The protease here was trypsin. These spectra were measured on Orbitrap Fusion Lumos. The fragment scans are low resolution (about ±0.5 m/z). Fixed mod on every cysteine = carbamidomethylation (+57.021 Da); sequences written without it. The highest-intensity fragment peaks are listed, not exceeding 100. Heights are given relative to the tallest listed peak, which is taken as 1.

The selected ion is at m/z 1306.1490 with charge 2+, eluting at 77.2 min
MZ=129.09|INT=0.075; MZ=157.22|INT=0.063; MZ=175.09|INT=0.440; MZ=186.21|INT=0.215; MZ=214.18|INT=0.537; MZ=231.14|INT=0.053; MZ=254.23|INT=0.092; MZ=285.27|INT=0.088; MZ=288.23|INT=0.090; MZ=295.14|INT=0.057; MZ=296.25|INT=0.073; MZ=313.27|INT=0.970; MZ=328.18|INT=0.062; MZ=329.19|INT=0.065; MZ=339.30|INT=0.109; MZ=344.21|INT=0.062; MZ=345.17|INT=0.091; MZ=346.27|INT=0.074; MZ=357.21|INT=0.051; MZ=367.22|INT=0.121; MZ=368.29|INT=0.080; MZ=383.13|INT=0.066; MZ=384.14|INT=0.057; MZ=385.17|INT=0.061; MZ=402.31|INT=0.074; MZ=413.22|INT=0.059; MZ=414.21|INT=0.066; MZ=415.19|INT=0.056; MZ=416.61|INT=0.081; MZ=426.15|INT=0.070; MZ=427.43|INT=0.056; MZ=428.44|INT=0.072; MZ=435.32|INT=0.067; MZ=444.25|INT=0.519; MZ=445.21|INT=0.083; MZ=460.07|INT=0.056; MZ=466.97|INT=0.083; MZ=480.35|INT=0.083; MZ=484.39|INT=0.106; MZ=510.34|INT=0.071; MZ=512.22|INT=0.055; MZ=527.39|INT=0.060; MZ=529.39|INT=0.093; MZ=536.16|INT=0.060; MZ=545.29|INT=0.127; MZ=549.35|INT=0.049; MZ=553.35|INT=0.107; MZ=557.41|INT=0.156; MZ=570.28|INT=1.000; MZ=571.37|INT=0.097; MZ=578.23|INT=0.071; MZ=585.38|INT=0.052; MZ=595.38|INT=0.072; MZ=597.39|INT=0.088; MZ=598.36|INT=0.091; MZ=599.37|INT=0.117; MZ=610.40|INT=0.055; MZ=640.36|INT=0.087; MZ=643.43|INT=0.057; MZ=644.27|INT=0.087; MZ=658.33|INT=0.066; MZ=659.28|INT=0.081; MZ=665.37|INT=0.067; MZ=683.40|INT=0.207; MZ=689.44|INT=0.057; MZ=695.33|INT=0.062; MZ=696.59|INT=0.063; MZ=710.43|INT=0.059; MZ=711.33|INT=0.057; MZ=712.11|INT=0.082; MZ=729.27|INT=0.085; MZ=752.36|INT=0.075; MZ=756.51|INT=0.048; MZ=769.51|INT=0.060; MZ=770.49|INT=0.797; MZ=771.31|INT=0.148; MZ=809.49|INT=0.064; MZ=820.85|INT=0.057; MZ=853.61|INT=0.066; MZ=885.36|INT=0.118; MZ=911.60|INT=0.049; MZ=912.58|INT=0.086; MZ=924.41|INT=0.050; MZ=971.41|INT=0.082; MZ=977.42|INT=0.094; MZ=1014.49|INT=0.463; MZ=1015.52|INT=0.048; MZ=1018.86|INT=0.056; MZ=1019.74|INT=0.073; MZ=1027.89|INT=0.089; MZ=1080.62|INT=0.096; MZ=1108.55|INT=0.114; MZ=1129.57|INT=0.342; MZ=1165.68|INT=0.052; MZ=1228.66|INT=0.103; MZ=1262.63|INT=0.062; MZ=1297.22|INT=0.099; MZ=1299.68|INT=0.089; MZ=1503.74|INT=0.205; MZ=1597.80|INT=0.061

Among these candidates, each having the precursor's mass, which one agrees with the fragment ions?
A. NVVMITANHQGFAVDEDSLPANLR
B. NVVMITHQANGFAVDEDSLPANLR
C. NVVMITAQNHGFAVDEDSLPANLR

C, which is NVVMITAQNHGFAVDEDSLPANLR. Count of matched b and y ions: 24 for A, 24 for B and 26 for C.

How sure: 99%
Peak assignments: 175.09 (y1) | 186.21 (a2) | 214.18 (b2) | 285.27 (a3) | 288.23 (y2) | 295.14 (b3-H2O) | 296.25 (b3-NH3) | 313.27 (b3) | 385.17 (y3-NH3) | 402.31 (y3) | 426.15 (b4-H2O) | 444.25 (b4) | 445.21 (b4 13C) | 529.39 (a5) | 553.35 (y5-NH3) | 557.41 (b5) | 570.28 (y5) | 571.37 (y5 13C) | 640.36 (b6-H2O) | 658.33 (b6) | 665.37 (y6-H2O) | 683.40 (y6) | 729.27 (b7) | 770.49 (y7) | 771.31 (y7 13C) | 885.36 (y8) | 971.41 (b9) | 977.42 (y18++) | 1014.49 (y9) | 1015.52 (y9 13C) | 1080.62 (a10) | 1108.55 (b10) | 1129.57 (y10) | 1165.68 (b11) | 1228.66 (y11) | 1297.22 (precursor-H2O++) | 1299.68 (y12) | 1503.74 (y14) | 1597.80 (b15)